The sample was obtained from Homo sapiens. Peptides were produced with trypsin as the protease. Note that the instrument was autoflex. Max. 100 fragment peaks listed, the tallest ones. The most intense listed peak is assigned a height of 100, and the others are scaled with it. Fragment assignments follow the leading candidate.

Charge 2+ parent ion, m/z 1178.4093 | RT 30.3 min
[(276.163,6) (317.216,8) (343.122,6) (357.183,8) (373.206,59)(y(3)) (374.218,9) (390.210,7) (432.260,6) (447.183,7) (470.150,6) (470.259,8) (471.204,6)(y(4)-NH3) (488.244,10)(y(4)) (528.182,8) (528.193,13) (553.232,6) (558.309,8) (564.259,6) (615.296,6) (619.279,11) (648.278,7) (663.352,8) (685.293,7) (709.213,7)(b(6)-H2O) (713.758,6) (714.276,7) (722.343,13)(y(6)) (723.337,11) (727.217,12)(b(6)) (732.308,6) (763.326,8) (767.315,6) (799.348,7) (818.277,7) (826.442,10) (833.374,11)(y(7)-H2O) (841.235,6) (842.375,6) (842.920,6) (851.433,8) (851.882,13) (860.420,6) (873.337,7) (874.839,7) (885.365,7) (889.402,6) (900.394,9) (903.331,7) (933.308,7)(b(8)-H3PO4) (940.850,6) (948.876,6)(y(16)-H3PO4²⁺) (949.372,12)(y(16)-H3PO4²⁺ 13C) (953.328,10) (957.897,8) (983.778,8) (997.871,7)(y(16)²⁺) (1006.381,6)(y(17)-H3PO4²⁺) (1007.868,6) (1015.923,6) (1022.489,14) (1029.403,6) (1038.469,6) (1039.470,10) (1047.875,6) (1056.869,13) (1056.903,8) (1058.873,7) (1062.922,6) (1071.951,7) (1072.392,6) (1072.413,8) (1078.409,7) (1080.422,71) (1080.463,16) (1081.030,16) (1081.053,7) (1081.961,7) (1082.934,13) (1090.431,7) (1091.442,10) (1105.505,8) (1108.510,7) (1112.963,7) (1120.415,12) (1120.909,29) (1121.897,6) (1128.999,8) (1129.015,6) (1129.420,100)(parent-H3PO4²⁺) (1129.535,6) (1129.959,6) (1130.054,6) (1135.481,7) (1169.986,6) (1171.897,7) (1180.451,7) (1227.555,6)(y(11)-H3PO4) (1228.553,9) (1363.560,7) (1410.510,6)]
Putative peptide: MDDDSYS[+79.9663]HHS[+79.9663]GLEYADPEK
Match probability: 0.55
Could also be: MDDDS[+79.9663]YSHHS[+79.9663]GLEYADPEK, probability 0.20; MDDDS[+79.9663]YS[+79.9663]HHSGLEYADPEK, probability 0.10
Localization is not certain.
Source protein: Caveolin-2 (CAV2, P51636); Species: Homo sapiens